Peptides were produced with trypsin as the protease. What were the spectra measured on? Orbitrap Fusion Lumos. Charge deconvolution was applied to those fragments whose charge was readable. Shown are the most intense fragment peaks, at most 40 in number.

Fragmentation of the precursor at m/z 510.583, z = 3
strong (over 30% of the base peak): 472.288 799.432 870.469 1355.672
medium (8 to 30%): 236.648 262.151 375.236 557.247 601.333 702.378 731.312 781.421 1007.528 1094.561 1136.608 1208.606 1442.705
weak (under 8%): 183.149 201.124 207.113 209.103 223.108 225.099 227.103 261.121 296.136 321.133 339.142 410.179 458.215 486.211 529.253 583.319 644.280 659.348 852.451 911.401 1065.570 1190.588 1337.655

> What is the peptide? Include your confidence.
1. SSFNSHAPTEPISR (confident, 99%)

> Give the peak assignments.
201.12 int IS | 209.10 int HA | 225.10 int SH | 227.10 int EP | 236.65 y4^2 | 262.15 y2 | 296.14 int SHA | 321.13 int NSH-H2O | 339.14 int NSH | 375.24 y3 | 410.18 int NSHA | 472.29 y4 | 486.21 int FNSH | 583.32 y5-H2O | 601.33 y5 | 702.38 y6 | 731.31 b7 | 781.42 y7-H2O | 799.43 y7 | 852.45 y8-H2O | 870.47 y8 | 911.40 b9-H2O | 1007.53 y9 | 1094.56 y10 | 1190.59 y11-H2O | 1208.61 y11 | 1337.66 y12-H2O | 1355.67 y12 | 1442.71 y13

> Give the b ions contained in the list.
b7.

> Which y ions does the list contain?
y2, y3, y4, y5, y6, y7, y8, y9, y10, y11, y12 and y13.